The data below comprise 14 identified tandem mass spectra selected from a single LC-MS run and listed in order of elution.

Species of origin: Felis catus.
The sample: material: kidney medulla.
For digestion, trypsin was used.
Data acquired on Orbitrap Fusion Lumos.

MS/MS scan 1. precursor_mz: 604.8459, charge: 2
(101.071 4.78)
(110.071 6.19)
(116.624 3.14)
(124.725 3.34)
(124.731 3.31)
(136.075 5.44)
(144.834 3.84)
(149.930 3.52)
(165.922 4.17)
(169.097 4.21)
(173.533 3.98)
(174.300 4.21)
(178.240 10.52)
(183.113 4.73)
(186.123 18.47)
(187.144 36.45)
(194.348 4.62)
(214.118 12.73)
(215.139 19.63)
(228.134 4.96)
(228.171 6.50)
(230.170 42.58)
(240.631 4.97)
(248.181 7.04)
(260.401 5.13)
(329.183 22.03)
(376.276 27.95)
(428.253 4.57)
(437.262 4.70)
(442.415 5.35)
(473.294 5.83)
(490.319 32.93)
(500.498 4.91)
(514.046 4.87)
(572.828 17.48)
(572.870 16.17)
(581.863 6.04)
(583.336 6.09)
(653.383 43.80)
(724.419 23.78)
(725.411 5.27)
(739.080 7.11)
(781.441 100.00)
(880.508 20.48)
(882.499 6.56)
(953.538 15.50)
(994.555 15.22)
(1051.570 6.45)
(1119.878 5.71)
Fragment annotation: 376.276 [y1] | 490.319 [y2] | 653.383 [y3] | 724.419 [y4] | 781.441 [y5] | 880.508 [y6] | 994.555 [y7] | 215.139 [b2] | 329.183 [b3] | 428.253 [b4] | 473.294 [y2-NH3] | 187.144 [a2] | 186.123 [int NV-CO] | 214.118 [int NV] | 228.134 [int LN] | 136.075 [immonium Y] | 230.170 [intact tag]
Rank 1: TLNVGAYNK[TMT6plex] [almost certain]

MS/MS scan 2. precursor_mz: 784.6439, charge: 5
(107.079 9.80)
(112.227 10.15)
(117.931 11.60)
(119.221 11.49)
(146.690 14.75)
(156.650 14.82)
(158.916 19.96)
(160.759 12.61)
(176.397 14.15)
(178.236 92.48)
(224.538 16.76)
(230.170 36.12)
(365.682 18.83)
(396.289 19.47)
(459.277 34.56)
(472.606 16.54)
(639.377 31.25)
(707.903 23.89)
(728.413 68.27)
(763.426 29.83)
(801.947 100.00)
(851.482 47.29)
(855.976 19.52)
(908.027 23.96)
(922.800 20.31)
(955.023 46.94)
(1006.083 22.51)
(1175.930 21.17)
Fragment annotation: 639.377 [y7^2] | 707.903 [y8^2] | 801.947 [y10^2] | 851.482 [y11^2] | 908.027 [y12^2] | 1006.083 [y14^2] | 459.277 [b3] | 728.413 [b10^2] | 855.976 [b13^2] | 955.023 [b15^2] | 230.170 [intact tag]
Rank 1: [TMT6plex]-SAAPQELN[Deamidated]GK[TMT6plex]PASPTPVIVTSHTANK[TMT6plex]EEK[TMT6plex] [highly likely]

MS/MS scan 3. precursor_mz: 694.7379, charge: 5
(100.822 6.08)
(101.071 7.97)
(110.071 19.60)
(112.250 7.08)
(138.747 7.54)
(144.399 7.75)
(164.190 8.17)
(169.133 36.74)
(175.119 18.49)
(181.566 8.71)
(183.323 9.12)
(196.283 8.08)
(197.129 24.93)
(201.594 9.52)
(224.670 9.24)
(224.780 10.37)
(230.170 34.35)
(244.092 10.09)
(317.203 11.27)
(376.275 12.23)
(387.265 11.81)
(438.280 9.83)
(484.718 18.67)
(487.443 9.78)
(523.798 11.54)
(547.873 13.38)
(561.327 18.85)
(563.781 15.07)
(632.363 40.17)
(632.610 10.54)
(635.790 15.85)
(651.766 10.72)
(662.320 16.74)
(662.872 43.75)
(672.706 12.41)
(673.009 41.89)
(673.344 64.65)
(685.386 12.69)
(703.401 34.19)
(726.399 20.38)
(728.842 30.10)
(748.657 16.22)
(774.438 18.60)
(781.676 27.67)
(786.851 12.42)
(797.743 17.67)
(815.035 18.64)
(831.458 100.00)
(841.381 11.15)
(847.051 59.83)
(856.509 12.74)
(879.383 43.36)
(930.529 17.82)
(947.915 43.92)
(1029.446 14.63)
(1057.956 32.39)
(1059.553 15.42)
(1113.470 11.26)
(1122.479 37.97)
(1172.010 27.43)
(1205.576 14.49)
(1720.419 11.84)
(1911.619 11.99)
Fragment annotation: 175.119 [y1] | 563.781 [y9^2] | 728.842 [y12^2] | 879.383 [y15^2] | 947.915 [y16^2] | 1029.446 [y17^2] | 1057.956 [y18^2] | 1122.479 [y19^2] | 748.657 [y19^3] | 1172.010 [y20^2] | 781.676 [y20^3] | 847.051 [y22^3] | 317.203 [b1] | 561.327 [b3] | 632.363 [b4] | 703.401 [b5] | 774.438 [b6] | 831.458 [b7] | 930.529 [b8] | 1113.470 [y19-H2O^2] | 685.386 [b5-H2O] | 169.133 [int VP-CO] | 197.129 [int VP] | 244.092 [int DQ] | 101.071 [immonium Q] | 110.071 [immonium H] | 230.170 [intact tag]
Rank 1: [TMT6plex]-SIMAAAGVPVVEGYHGEDQSDQC[Carbamidomethyl]LREHAGR isolated at M+1 [almost certain]

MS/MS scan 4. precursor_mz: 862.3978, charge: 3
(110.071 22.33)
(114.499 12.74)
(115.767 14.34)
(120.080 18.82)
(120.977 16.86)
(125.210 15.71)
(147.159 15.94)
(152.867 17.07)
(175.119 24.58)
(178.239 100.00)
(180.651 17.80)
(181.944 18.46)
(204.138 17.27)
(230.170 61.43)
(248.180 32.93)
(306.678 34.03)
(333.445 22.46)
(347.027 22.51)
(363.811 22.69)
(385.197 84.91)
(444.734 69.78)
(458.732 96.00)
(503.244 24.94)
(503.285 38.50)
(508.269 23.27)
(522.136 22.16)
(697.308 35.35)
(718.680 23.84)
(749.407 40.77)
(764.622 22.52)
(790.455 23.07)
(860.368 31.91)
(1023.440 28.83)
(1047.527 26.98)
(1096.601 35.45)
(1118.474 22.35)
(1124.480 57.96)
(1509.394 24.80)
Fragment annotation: 175.119 [y1] | 697.308 [y5] | 860.368 [y6] | 1023.440 [y7] | 1124.480 [y8] | 503.285 [b2] | 385.197 [b4^2] | 458.732 [b5^2] | 508.269 [b6^2] | 110.071 [immonium H] | 120.080 [immonium F] | 230.170 [intact tag]
Rank 1: [TMT6plex]-C[Carbamidomethyl]LHEFVESQTTYYAQC[Carbamidomethyl]YR isolated at M+1 [almost certain]

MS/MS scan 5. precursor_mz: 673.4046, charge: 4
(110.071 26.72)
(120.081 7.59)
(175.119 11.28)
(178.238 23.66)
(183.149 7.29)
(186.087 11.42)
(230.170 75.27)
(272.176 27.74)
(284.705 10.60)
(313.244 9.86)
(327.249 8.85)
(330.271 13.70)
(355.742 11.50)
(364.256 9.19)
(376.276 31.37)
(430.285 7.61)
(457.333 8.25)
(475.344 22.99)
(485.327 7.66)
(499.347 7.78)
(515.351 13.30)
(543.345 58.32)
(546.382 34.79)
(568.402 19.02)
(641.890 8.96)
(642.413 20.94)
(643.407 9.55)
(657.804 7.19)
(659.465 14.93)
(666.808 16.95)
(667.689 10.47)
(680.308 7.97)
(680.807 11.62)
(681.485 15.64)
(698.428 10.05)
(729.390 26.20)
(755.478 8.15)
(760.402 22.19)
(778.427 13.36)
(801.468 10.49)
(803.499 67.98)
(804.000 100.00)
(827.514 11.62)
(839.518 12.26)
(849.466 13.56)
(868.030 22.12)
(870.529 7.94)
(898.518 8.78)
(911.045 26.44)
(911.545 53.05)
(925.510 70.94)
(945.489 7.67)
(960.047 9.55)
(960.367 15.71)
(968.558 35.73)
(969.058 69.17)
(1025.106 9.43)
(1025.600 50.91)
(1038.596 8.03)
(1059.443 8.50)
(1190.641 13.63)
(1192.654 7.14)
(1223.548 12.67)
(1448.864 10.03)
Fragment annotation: 175.119 [y1] | 729.390 [y7] | 925.510 [y9] | 1038.596 [y10] | 698.428 [y11^2] | 803.499 [y13^2] | 911.045 [y16^2] | 968.558 [y17^2] | 1025.106 [y18^2] | 186.087 [b2] | 543.345 [b3] | 272.176 [b3^2] | 642.413 [b4] | 870.529 [b6] | 960.047 [y17-NH3^2] | 515.351 [a3] | 568.402 [int PIK[TMT6plex]] | 681.485 [int PIK[TMT6plex]I] | 230.170 [intact tag] | 804.000 [y13^2 13C] | 911.545 [y16^2 13C] | 969.058 [y17^2 13C]
Rank 1: GQK[TMT6plex]VLDSGAPIK[TMT6plex]IPVGPETLGR [almost certain]

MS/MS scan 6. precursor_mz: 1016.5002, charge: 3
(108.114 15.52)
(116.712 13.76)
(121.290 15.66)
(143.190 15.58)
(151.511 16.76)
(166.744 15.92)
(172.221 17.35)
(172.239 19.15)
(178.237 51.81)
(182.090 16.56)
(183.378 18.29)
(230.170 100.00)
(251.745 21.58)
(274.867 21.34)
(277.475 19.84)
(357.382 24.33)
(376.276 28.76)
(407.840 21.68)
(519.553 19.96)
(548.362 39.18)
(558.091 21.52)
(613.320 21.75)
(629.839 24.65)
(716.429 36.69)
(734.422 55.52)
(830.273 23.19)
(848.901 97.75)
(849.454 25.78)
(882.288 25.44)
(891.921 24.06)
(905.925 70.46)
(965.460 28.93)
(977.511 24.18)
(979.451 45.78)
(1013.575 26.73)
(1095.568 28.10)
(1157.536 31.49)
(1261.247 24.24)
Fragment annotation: 376.276 [y1] | 548.362 [y3] | 734.422 [y5] | 849.454 [y6] | 977.511 [y7] | 629.839 [b9^2] | 848.901 [b12^2] | 905.925 [b13^2] | 979.451 [b14^2] | 1157.536 [b17^2] | 716.429 [b4-NH3] | 230.170 [intact tag]
Rank 1: [TMT6plex]-ISFRPGNQEC[Carbamidomethyl]YDNFLQN[Deamidated]GETAK[TMT6plex] [highly likely]

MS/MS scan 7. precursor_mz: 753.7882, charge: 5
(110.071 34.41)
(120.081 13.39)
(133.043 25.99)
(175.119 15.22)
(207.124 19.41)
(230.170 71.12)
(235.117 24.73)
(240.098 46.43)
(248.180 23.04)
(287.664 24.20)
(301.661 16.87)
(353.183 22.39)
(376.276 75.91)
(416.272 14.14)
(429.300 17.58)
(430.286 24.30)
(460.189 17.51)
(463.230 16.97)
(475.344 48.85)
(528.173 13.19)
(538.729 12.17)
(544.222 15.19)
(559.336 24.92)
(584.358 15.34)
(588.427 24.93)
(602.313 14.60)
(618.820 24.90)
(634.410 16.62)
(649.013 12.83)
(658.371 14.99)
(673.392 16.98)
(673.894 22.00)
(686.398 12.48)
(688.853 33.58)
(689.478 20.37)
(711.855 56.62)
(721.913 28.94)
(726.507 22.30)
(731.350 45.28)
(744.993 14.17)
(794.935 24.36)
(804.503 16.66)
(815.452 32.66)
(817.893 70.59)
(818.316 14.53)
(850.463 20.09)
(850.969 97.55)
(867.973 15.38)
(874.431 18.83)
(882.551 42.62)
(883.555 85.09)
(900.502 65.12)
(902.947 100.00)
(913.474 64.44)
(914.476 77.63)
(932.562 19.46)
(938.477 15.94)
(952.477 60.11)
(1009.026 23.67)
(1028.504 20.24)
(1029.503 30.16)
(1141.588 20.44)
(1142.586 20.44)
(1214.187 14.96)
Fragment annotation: 376.276 [y1] | 475.344 [y2] | 588.427 [y3] | 689.478 [y4] | 804.503 [y5] | 932.562 [y6] | 794.935 [y12^2] | 429.300 [b2] | 618.820 [b10^2] | 711.855 [b12^2] | 817.893 [b14^2] | 874.431 [b15^2] | 902.947 [b16^2] | 952.477 [b17^2] | 1009.026 [b18^2] | 658.371 [y9-H2O^2] | 544.222 [int PTGC[Carbamidomethyl]Q] | 110.071 [immonium H] | 133.043 [immonium C(cam)] | 230.170 [intact tag]
Rank 1: [TMT6plex]-KAPDAGGC[Carbamidomethyl]LHADPDLGVLC[Carbamidomethyl]PTGC[Carbamidomethyl]QLQDTLVK[TMT6plex] [highly likely]; alternatively K[TMT6plex]APDAGGC[Carbamidomethyl]LHADPDLGVLC[Carbamidomethyl]PTGC[Carbamidomethyl]QLQDTLVK[TMT6plex] [less likely]
These differ only in where the modification sits.

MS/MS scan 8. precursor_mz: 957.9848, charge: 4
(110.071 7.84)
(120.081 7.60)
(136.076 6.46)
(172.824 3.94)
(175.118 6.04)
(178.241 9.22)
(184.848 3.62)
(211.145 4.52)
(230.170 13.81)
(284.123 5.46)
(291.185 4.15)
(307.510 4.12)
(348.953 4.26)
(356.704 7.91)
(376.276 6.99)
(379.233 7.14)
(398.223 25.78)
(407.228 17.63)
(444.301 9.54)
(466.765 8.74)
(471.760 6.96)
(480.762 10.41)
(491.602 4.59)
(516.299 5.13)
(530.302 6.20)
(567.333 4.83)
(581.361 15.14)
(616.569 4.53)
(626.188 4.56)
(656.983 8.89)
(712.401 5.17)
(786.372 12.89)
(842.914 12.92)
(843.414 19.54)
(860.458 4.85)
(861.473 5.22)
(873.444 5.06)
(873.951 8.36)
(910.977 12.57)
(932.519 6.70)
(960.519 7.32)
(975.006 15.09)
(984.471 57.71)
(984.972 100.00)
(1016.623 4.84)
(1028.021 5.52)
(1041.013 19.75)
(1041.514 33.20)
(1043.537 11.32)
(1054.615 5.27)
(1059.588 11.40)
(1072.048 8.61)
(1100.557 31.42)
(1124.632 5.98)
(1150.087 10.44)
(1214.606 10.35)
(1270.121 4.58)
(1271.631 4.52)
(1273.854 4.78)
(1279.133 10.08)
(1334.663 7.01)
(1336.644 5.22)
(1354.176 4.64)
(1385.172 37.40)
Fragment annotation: 175.118 [y1] | 860.458 [y7] | 910.977 [y15^2] | 975.006 [y16^2] | 1043.537 [y17^2] | 1072.048 [y18^2] | 1100.557 [y19^2] | 1150.087 [y20^2] | 1214.606 [y21^2] | 1279.133 [y22^2] | 1336.644 [y23^2] | 1385.172 [y24^2] | 444.301 [b2] | 581.361 [b3] | 291.185 [b3^2] | 712.401 [b4] | 356.704 [b4^2] | 407.228 [b5^2] | 960.519 [b6] | 480.762 [b6^2] | 1059.588 [b7] | 530.302 [b7^2] | 843.414 [b13^2] | 873.951 [y14-NH3^2] | 1270.121 [y22-H2O^2] | 398.223 [b5-H2O^2] | 471.760 [b6-H2O^2] | 932.519 [a6] | 110.071 [immonium H] | 120.081 [immonium F] | 230.170 [intact tag]
Rank 1: [TMT6plex]-TIHMTFVPDEEVGGHQGMELFVQRPEFQALR isolated at M+1 [almost certain]

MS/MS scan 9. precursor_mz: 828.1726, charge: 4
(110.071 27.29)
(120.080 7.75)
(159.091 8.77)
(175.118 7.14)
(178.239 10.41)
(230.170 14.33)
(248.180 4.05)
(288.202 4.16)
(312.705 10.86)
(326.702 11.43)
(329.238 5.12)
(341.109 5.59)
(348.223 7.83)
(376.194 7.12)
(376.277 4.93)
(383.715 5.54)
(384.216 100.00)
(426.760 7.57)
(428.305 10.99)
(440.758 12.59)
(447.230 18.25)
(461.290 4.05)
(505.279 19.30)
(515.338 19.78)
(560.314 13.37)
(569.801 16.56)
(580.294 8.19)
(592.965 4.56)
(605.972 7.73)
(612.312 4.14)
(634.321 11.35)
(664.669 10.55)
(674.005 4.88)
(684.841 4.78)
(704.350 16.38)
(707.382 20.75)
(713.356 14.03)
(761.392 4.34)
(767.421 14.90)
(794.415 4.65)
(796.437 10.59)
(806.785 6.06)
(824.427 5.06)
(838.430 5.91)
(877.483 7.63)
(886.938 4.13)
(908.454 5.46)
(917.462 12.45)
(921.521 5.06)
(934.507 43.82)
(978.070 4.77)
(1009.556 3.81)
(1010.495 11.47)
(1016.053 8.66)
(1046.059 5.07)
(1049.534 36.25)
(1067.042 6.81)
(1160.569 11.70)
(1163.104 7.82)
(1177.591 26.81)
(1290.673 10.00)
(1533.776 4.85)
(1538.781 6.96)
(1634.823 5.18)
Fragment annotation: 175.118 [y1] | 376.194 [y3] | 447.230 [y4] | 560.314 [y5] | 707.382 [y6] | 877.483 [y8] | 934.507 [y9] | 1049.534 [y10] | 1177.591 [y11] | 1290.673 [y12] | 1533.776 [y14] | 1634.823 [y15] | 329.238 [b1] | 428.305 [b2] | 515.338 [b3] | 326.702 [b4^2] | 767.421 [b5] | 384.216 [b5^2] | 440.758 [b6^2] | 1009.556 [b7] | 505.279 [b7^2] | 569.801 [b8^2] | 634.321 [b9^2] | 684.841 [b10^2] | 713.356 [b11^2] | 1538.781 [b12] | 838.430 [b13^2] | 592.965 [b14^3] | 917.462 [b15^2] | 1010.495 [b16^2] | 674.005 [b16^3] | 1067.042 [b17^2] | 1160.569 [y11-NH3] | 580.294 [y11-H2O^2] | 704.350 [b11-H2O^2] | 908.454 [b15-H2O^2] | 110.071 [immonium H] | 120.080 [immonium F] | 159.091 [immonium W] | 230.170 [intact tag]
Rank 1: [TMT6plex]-VVSHDLEEETGLHTGWIQN[Deamidated]GGLFIASNR [almost certain]

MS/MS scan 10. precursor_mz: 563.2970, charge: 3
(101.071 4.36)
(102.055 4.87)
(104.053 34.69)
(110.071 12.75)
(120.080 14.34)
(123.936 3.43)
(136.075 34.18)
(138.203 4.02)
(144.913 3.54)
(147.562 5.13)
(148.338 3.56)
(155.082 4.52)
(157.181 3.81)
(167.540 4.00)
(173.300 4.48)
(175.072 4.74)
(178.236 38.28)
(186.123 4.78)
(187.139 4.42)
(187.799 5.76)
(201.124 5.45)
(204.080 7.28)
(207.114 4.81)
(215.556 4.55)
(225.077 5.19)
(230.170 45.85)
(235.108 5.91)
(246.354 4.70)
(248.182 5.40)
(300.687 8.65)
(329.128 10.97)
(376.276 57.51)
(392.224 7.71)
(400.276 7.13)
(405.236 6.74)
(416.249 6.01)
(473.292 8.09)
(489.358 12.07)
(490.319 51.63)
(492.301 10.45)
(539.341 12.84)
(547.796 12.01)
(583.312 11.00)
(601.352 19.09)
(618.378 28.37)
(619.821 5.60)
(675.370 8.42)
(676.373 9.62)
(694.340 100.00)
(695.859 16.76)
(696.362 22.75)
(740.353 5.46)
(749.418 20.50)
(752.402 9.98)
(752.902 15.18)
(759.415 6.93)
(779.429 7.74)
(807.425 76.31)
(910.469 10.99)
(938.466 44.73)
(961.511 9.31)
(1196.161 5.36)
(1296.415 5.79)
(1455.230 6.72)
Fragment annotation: 376.276 [y1] | 490.319 [y2] | 618.378 [y3] | 749.418 [y4] | 416.249 [b1] | 694.340 [b3] | 807.425 [b4] | 938.466 [b5] | 473.292 [y2-NH3] | 601.352 [y3-NH3] | 779.429 [a4] | 910.469 [a5] | 101.071 [immonium Q] | 104.053 [immonium M] | 136.075 [immonium Y] | 230.170 [intact tag]
Rank 1: [TMT6plex]-WYDLMMQNK[TMT6plex] isolated at M+1 [almost certain]

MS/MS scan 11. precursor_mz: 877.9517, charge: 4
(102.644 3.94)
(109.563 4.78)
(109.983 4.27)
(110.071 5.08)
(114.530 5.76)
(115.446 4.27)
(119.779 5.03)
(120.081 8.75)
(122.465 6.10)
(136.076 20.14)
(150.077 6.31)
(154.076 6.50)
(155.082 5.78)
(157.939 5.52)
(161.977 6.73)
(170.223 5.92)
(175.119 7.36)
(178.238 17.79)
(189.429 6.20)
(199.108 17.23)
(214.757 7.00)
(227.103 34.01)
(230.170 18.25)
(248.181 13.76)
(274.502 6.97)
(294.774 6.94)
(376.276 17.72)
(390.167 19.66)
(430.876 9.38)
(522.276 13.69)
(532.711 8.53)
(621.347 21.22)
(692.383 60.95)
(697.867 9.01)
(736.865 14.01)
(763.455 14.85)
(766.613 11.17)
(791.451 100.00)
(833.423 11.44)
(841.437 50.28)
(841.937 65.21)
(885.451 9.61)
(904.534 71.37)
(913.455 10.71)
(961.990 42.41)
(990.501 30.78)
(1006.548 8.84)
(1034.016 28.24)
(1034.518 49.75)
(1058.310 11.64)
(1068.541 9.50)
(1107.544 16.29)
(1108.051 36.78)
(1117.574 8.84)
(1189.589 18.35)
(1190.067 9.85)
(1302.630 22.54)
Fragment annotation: 175.119 [y1] | 841.437 [y16^2] | 913.455 [y18^2] | 961.990 [y19^2] | 990.501 [y20^2] | 1034.016 [y21^2] | 1107.544 [y22^2] | 522.276 [b2] | 621.347 [b3] | 692.383 [b4] | 791.451 [b5] | 904.534 [b6] | 763.455 [a5] | 155.082 [int GP] | 199.108 [int PE-CO] | 227.103 [int PE] | 390.167 [int PEY] | 120.081 [immonium F] | 136.076 [immonium Y] | 230.170 [intact tag] | 841.937 [y16^2 13C] | 1034.518 [y21^2 13C] | 1108.051 [y22^2 13C]
Rank 1: [TMT6plex]-YEVAVIPEYFSGPGSPLTGNAATEEVRGNPR isolated at M+2 [highly likely]

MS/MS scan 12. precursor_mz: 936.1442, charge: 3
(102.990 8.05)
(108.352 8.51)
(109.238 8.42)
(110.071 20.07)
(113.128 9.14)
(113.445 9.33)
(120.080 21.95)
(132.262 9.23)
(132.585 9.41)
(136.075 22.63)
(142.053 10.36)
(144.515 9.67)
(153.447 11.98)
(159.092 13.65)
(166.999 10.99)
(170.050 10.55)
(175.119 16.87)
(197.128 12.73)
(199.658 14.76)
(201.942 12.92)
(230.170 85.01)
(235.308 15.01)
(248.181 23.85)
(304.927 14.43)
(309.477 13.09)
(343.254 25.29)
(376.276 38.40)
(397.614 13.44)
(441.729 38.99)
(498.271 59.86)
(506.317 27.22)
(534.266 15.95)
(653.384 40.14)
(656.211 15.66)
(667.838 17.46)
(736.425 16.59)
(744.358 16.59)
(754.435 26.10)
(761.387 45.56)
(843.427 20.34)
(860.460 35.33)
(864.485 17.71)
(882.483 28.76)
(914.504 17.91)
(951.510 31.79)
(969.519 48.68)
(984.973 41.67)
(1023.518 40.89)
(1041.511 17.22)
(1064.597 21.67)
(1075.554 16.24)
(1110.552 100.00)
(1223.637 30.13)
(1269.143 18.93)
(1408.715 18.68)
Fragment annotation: 175.119 [y1] | 534.266 [y5] | 761.387 [y7] | 860.460 [y8] | 1023.518 [y9] | 1110.552 [y10] | 1223.637 [y11] | 1408.715 [y13] | 343.254 [b1] | 506.317 [b2] | 653.384 [b3] | 754.435 [b4] | 882.483 [b5] | 969.519 [b6] | 744.358 [y7-NH3] | 843.427 [y8-NH3] | 667.838 [y12-NH3^2] | 736.425 [b4-H2O] | 864.485 [b5-H2O] | 951.510 [b6-H2O] | 1064.597 [b7-H2O] | 120.080 [immonium F] | 136.075 [immonium Y] | 230.170 [intact tag]
Rank 1: [TMT6plex]-IYFTQSLGSGN[Deamidated]GQISYVNLNSGTR [highly likely]

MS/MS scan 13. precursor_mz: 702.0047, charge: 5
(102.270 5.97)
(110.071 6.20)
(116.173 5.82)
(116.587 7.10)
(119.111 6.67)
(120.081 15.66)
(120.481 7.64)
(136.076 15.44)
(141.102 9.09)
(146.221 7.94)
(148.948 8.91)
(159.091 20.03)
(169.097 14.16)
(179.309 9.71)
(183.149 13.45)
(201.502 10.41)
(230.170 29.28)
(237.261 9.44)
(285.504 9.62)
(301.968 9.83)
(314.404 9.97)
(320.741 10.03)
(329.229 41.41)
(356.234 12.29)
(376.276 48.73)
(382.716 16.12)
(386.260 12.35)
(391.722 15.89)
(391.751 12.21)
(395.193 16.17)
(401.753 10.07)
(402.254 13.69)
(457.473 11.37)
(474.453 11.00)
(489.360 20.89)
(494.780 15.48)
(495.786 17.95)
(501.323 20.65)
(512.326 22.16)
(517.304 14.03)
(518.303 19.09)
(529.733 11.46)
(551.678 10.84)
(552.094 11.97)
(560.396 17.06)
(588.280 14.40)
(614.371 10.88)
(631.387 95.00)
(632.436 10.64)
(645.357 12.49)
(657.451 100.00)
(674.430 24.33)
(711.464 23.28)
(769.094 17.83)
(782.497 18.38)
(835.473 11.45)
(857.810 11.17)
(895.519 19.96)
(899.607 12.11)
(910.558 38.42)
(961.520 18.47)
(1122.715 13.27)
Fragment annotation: 376.276 [y1] | 489.360 [y2] | 560.396 [y3] | 657.451 [y4] | 329.229 [y4^2] | 501.323 [b3] | 711.464 [b5] | 782.497 [b6] | 910.558 [b7] | 1122.715 [b9] | 159.091 [immonium W] | 230.170 [intact tag]
Rank 1: [TMT6plex]-GLTPLAQIVSWSQVGVEPSIMGTGPIPAIK[TMT6plex] isolated at M+1 [highly likely]

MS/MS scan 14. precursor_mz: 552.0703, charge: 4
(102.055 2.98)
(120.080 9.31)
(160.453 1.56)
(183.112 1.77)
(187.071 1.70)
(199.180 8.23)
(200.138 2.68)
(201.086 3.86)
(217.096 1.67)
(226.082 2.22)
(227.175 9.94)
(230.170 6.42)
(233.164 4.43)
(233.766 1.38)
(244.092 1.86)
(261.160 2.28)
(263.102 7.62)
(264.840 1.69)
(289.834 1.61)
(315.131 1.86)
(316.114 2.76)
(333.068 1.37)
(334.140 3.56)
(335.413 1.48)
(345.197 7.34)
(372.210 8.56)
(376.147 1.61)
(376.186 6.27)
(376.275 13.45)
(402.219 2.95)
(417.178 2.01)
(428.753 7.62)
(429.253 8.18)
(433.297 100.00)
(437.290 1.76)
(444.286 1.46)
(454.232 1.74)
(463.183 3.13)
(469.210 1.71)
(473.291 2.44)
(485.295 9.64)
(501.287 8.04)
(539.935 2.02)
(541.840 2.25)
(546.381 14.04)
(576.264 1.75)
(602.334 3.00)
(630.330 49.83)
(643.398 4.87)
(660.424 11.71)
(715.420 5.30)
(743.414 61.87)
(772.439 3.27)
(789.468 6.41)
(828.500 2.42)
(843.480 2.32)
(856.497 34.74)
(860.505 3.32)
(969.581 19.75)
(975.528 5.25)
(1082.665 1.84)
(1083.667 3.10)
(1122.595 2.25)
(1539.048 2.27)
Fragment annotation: 376.275 [y1] | 433.297 [y2] | 546.381 [y3] | 660.424 [y4] | 789.468 [y5] | 860.505 [y6] | 975.528 [y7] | 1122.595 [y8] | 345.197 [b1] | 402.219 [b2] | 501.287 [b3] | 630.330 [b4] | 743.414 [b5] | 856.497 [b6] | 969.581 [b7] | 1082.665 [b8] | 643.398 [y4-NH3] | 772.439 [y5-NH3] | 843.480 [y6-NH3] | 473.291 [a3] | 602.334 [a4] | 715.420 [a5] | 828.500 [a6] | 187.071 [int DA] | 199.180 [int IL-CO] | 201.086 [int AE] | 226.082 [int EN-H2O] | 227.175 [int IL] | 233.164 [int LF-CO] | 244.092 [int EN] | 261.160 [int LF] | 263.102 [int FD] | 315.131 [int AEN] | 316.114 [int DAE] | 334.140 [int FDA] | 376.186 [int LFD] | 463.183 [int FDAE] | 102.055 [immonium E] | 120.080 [immonium F] | 230.170 [intact tag] | 1083.667 [b8 13C]
Rank 1: [TMT6plex]-N[Deamidated]GVEILLLFDAENLGK[TMT6plex] isolated at M+1 [highly likely]